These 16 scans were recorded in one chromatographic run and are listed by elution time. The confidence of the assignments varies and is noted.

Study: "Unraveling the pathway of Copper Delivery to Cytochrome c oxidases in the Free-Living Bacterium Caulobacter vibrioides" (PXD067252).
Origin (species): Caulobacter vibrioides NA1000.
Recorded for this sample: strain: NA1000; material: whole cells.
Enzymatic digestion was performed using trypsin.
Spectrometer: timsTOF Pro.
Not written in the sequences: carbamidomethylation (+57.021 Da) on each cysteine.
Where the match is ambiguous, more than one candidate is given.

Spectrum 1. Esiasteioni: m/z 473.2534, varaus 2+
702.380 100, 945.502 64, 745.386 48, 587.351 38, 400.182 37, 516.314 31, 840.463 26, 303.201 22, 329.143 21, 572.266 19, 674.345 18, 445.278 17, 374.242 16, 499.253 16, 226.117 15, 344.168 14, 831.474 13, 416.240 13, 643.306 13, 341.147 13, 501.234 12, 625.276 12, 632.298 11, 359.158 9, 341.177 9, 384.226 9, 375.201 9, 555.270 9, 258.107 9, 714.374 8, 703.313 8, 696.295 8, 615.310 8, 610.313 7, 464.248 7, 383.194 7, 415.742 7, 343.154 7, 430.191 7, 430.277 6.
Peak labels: 226.117 = b2-H2O, 258.107 = int. DAA, 303.201 = y3, 341.147 = b3-H2O, 359.158 = b3, 374.242 = y4, 415.742 = y9++, 430.191 = b4, 445.278 = y5, 464.248 = precursor-H2O++, 501.234 = b5, 516.314 = y6, 572.266 = b6, 587.351 = y7, 615.310 = a7, 643.306 = b7, 702.380 = y8, 945.502 = precursor
Putative peptide: DKDAAAAVGK (0.99)
Molecular formula: C39H68N12O15 | Bond coverage: 7 of 9 | From protein: Large ribosomal subunit protein uL18 (rplR, B8H4F0) | Precursor neutral mass: 944.492 Da

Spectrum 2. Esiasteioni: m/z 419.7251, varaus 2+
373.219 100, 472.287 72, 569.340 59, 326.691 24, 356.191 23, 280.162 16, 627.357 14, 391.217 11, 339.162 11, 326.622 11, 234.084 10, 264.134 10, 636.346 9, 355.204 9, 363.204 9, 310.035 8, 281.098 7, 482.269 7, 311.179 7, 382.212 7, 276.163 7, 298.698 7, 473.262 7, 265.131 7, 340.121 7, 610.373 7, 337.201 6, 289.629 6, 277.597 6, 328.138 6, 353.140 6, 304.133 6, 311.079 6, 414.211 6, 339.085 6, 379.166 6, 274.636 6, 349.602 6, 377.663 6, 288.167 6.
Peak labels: 276.163 = y2, 326.691 = y6++, 355.204 = y3-H2O, 356.191 = y3-NH3, 373.219 = y3, 382.212 = y7-H2O++, 391.217 = y7++, 472.287 = y4, 569.340 = y5
Putative peptide: GET(-18.01)PVPTR (0.85); something unlisted (0.15)
Molecular formula: C36H59N11O12 | Bond coverage: 6 of 7 | From protein: 3-hydroxybutyryl-CoA dehydrogenase (CCNA_00752, A0A0H3C7Q1) | Precursor neutral mass: 837.436 Da

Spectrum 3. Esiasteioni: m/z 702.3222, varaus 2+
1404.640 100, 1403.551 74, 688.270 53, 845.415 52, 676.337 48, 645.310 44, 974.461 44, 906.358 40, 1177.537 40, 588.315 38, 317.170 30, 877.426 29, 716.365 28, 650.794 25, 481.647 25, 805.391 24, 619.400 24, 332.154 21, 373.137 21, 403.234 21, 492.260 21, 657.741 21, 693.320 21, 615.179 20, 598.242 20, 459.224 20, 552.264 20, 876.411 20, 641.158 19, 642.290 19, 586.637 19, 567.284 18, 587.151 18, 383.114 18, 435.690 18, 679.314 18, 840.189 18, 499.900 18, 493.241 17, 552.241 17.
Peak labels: 373.137 = int. NEE, 588.315 = y5, 688.270 = b6, 693.320 = precursor-H2O++, 716.365 = y6, 845.415 = y7, 974.461 = y8
Putative peptide: N(+0.98)LSNEEQADQVR (0.50); NLSN(+0.98)EEQADQVR (0.20); something unlisted (0.30)
Precursor neutral mass: 1402.630 Da

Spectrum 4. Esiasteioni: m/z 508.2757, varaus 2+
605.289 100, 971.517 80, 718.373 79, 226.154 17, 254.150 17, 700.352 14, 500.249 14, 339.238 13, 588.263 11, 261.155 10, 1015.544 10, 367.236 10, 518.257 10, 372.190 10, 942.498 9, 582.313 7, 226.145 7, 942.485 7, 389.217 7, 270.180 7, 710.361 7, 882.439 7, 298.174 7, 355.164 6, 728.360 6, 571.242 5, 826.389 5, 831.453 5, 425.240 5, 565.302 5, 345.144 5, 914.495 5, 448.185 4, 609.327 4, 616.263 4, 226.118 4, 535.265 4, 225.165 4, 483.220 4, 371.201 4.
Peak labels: 261.155 = y2, 270.180 = a3, 298.174 = b3, 371.201 = y3-H2O, 372.190 = y3-NH3, 389.217 = y3, 500.249 = y4-H2O, 518.257 = y4, 588.263 = y5-NH3, 605.289 = y5, 609.327 = b6-H2O, 700.352 = y6-H2O, 718.373 = y6, 831.453 = y7, 914.495 = y8, 1015.544 = precursor
Putative peptide: TT(-18.01)LLSEQNK (0.70); T(-18.01)TLLSEQNK (0.15)
From protein: Large ribosomal subunit protein uL23 (rplW, B8H4D6) | Precursor neutral mass: 1014.537 Da

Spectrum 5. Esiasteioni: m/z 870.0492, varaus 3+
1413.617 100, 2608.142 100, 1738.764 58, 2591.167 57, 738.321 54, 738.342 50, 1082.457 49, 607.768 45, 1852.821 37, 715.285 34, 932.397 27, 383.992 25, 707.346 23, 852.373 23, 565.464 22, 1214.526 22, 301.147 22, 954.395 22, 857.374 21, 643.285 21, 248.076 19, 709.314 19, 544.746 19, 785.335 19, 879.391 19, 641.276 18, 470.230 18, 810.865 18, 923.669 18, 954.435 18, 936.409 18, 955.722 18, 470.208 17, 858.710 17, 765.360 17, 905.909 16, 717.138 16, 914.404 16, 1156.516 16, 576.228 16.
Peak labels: no assignments
Putative peptide: unknown
Precursor neutral mass: 2607.126 Da

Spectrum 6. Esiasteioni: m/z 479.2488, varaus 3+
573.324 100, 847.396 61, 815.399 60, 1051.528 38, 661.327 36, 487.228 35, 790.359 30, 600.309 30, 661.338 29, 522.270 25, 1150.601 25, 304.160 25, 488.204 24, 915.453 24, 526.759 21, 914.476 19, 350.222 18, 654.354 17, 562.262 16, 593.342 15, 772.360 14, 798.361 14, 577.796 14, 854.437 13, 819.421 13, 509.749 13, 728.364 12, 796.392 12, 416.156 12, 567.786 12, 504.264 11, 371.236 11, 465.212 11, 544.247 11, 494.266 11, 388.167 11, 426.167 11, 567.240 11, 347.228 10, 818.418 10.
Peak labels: 304.160 = y2, 350.222 = int. LVH, 487.228 = y4, 504.264 = b5-H2O, 522.270 = b5, 600.309 = y5, 728.364 = y6, 798.361 = y7-NH3, 815.399 = y7, 818.418 = b8-H2O, 914.476 = y8, 1051.528 = y9, 1150.601 = y10
Putative peptide: DGLVHVSQIS(-18.01)NER (0.80); DGLVHVSQISNE(-18.01)R (0.10); something unlisted (0.10)
From protein: Polyribonucleotide nucleotidyltransferase (pnp, B8GWZ0) | Precursor neutral mass: 1434.725 Da

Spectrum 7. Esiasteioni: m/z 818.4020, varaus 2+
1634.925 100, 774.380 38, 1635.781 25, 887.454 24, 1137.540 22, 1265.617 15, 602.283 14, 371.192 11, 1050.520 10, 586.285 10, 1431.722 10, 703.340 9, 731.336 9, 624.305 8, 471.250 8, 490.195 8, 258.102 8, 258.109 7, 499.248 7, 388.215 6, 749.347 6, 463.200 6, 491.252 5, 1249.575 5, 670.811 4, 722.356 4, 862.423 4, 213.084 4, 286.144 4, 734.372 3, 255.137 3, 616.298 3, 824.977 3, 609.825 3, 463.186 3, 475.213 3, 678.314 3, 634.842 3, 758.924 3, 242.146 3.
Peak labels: 258.109 = b3, 371.192 = b4, 491.252 = y4, 499.248 = b5, 586.285 = b6, 602.283 = y5, 624.305 = y11-H2O++, 703.340 = y6, 731.336 = b7-H2O, 749.347 = b7, 774.380 = y7, 862.423 = b8, 887.454 = y8, 1050.520 = y9, 1137.540 = y10, 1265.617 = y11, 1431.722 = y13-H2O
Putative peptide: DAALQSYLATE(-18.01)QTSR (0.55); DAALQSYLAT(-18.01)EQTSR (0.15); DAALQSYLATEQT(-18.01)SR (0.10); DAALQSYLATEQTS(-18.01)R (0.10)
From protein: Outer membrane efflux protein (CCNA_00849, A0A0H3C7Y7) | Precursor neutral mass: 1634.789 Da

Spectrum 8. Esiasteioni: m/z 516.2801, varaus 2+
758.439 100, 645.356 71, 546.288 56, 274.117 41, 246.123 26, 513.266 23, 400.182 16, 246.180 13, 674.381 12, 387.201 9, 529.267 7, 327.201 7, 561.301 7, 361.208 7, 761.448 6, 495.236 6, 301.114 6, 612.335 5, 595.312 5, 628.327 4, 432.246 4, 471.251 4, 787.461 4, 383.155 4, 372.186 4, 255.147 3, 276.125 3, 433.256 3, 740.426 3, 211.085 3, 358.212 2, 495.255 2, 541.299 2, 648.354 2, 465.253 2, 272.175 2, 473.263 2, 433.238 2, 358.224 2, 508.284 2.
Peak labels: 246.123 = a2, 246.180 = y2, 274.117 = b2, 301.114 = int. NAD, 327.201 = int. LVN, 361.208 = y3, 387.201 = b3, 400.182 = int. VNAD, 432.246 = y4, 529.267 = y5-NH3, 546.288 = y5, 628.327 = y6-NH3, 645.356 = y6, 740.426 = y7-H2O, 758.439 = y7
Putative peptide: SWLVNADVK (0.99)
Molecular formula: C47H74N12O14 | Bond coverage: 6 of 8 | From protein: OmpW family outer membrane cation channel (ompW, A0A0H3C811) | Precursor neutral mass: 1030.546 Da

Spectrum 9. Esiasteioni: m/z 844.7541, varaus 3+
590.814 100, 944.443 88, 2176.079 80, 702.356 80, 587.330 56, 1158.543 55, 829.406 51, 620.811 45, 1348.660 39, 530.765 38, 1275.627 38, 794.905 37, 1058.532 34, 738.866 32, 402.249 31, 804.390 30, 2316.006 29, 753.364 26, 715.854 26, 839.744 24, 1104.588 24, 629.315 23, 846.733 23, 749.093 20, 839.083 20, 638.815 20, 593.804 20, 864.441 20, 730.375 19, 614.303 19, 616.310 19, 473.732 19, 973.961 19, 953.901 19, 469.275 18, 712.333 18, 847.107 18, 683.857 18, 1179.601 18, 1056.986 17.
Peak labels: 402.249 = y3, 587.330 = y5, 629.315 = b12-H2O++, 702.356 = y6, 804.390 = b7, 864.441 = y16++, 1158.543 = b11-H2O, 1275.627 = b12
Putative peptide: KNFDGLEVDGTVAQINQDGQLNR as its M+1 isotope (0.75); KNFDGLEVDGTVAQ(+0.98)INQDGQLNR (0.05); something unlisted (0.20)
Precursor neutral mass: 2531.240 Da (M+1 peak)

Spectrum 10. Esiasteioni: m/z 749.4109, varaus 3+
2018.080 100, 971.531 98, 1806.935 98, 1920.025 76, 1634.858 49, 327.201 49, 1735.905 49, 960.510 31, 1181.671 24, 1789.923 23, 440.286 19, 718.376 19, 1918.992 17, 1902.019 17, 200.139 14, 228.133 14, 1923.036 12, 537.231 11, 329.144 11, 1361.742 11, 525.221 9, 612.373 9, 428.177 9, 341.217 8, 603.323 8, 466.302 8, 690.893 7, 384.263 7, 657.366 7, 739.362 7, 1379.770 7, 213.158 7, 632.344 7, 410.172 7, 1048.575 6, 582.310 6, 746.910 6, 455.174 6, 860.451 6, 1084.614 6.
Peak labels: 200.139 = a2, 213.158 = int. IV, 228.133 = b2, 327.201 = b3, 329.144 = int. VDN, 440.286 = b4, 612.373 = b6, 718.376 = y6, 960.510 = y19++, 971.531 = y9, 1084.614 = y10, 1181.671 = y11, 1361.742 = y13-H2O, 1379.770 = y13, 1634.858 = y16, 1735.905 = y17, 1789.923 = y18-NH3, 1806.935 = y18, 1902.019 = y19-H2O, 1920.025 = y19
Putative peptide: NIVIATGS(-18.01)EPTPLPGVSVDNKR (0.20); NIVIATGSE(-18.01)PTPLPGVSVDNKR (0.10); NIVIATGSEPT(-18.01)PLPGVSVDNKR (0.05); something unlisted (0.65)
Precursor neutral mass: 2245.211 Da

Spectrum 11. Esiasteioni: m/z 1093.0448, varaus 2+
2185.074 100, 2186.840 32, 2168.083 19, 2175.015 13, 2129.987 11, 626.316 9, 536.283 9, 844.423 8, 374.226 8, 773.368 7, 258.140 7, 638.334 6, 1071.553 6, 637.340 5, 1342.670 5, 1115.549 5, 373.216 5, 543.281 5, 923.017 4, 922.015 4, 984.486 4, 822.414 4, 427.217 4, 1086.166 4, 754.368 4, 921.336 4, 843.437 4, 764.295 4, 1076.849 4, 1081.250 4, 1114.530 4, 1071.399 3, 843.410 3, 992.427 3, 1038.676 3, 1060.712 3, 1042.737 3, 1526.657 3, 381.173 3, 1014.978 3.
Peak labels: 373.216 = y3, 536.283 = y4, 543.281 = b6, 626.316 = b7-H2O, 637.340 = y5, 754.368 = b8-H2O, 843.410 = b9, 1014.978 = y19++, 1071.553 = y9, 1114.530 = b12, 1342.670 = y12, 2185.074 = precursor
Putative peptide: GVDVATTQAN(+0.98)GVFTSVTYTPR (0.85); something unlisted (0.15)
Molecular formula: C95H149N25O34 | Bond coverage: 7 of 20 | From protein: TonB-dependent receptor (CCNA_00028, A0A0H3C5S7) | Precursor neutral mass: 2184.075 Da

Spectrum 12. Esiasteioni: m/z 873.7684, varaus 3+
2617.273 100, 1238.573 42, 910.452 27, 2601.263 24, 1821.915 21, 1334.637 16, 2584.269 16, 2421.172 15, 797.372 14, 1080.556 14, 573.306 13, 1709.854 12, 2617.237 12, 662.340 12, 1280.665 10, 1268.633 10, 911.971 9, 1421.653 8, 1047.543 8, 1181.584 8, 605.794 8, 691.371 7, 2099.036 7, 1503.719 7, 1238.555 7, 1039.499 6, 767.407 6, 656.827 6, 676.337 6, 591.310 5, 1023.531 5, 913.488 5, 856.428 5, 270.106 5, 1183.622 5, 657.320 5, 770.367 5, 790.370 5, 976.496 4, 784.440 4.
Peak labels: 591.310 = y11++, 676.337 = b14++, 691.371 = y13++, 767.407 = b8, 770.367 = b16++, 790.370 = b17-NH3++, 797.372 = y7, 910.452 = y8, 911.971 = b19++, 976.496 = b20++, 1023.531 = y9, 1080.556 = y10, 1181.584 = y11, 1238.573 = b13, 1268.633 = y12, 1334.637 = b14-NH3, 1421.653 = b15-NH3, 1709.854 = b18, 2099.036 = b21
Putative peptide: AKPGDLANNGN(+0.98)GQISTGIIEFTTDGK (0.45); AKPGDLANN(+0.98)GNGQISTGIIEFTTDGK (0.40); something unlisted (0.15)
From protein: Flagellar hook protein FlgE (flgE, P35806) | Precursor neutral mass: 2618.283 Da

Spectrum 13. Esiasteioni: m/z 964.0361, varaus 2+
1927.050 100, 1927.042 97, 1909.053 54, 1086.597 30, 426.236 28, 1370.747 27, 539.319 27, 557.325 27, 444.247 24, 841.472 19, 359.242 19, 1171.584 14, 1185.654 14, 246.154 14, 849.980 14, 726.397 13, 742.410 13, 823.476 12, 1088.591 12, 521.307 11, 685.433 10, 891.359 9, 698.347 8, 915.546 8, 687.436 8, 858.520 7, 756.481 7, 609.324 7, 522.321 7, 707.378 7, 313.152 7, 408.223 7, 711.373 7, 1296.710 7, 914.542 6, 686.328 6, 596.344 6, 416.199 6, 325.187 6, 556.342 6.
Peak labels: 246.154 = y2, 325.187 = b4-H2O, 359.242 = y3, 426.236 = b5-H2O, 444.247 = b5, 539.319 = b6-H2O, 557.325 = b6, 596.344 = b7-H2O, 685.433 = y6, 742.410 = b8, 756.481 = y7, 823.476 = b9-H2O, 841.472 = b9, 914.542 = y9, 1086.597 = y11, 1171.584 = b13, 1185.654 = y12, 1296.710 = y13-NH3, 1370.747 = y14, 1927.050 = precursor
Putative peptide: GATLTIGQVN(+0.98)GGTAVNILAR (0.85); something unlisted (0.15)
Molecular formula: C82H143N25O28 | Bond coverage: 9 of 19 | From protein: Acetylornithine deacetylase (CCNA_03746, A0A0H3CFT4) | Precursor neutral mass: 1926.058 Da

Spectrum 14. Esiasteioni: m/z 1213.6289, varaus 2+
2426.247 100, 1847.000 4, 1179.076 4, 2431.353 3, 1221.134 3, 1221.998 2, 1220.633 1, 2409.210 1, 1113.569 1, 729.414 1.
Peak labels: 729.414 = y7, 1113.569 = y19++, 1847.000 = y16, 2426.247 = precursor
Putative peptide: SLYTN(+0.98)TWLYTIKPDDISAPVK (0.55); something unlisted (0.45)
Precursor neutral mass: 2425.243 Da

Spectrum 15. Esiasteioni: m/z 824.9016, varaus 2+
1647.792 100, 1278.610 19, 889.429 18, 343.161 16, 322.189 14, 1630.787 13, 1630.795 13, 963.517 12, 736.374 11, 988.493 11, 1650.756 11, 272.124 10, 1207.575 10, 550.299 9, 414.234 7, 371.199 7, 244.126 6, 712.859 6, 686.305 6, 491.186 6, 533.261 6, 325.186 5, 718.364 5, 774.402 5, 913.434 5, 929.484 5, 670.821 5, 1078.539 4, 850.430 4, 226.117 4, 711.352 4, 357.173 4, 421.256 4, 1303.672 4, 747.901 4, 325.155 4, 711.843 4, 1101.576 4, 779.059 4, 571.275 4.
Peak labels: 244.126 = a3, 272.124 = b3, 322.189 = y2, 343.161 = int. DLN, 371.199 = b4, 421.256 = y3, 533.261 = y4-NH3, 550.299 = y4, 571.275 = b6, 686.305 = b7, 718.364 = y5-H2O, 736.374 = y5, 850.430 = y6, 913.434 = b9, 963.517 = y7, 1078.539 = y8, 1207.575 = y9, 1278.610 = y10
Putative peptide: VN(+0.98)GVAEDLNWEVFR (0.95)
Molecular formula: C74H109N19O24 | Bond coverage: 10 of 13 | From protein: Phosphomethylpyrimidine synthase (thiC, B8GX84) | Precursor neutral mass: 1647.789 Da

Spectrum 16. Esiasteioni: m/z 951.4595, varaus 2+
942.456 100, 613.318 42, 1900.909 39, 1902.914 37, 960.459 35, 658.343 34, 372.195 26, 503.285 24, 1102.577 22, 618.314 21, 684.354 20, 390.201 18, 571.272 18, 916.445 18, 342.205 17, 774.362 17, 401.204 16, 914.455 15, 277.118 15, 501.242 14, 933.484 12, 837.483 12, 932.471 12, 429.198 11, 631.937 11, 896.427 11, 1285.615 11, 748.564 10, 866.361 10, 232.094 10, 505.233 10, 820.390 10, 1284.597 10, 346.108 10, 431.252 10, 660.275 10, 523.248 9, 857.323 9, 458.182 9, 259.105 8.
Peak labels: 259.105 = b2-H2O, 277.118 = b2, 372.195 = b3-H2O, 390.201 = b3, 501.242 = y3, 503.285 = b4, 618.314 = b5, 774.362 = y5, 932.471 = a9, 942.456 = y7, 960.459 = b9, 1284.597 = y11
Putative peptide: EFILDN(+0.98)GGLPACLYYR (0.85); something unlisted (0.15)
Molecular formula: C87H128N20O26S | Bond coverage: 7 of 15 | From protein: Methionine aminopeptidase (map, A0A0H3C9X3) | Precursor neutral mass: 1900.904 Da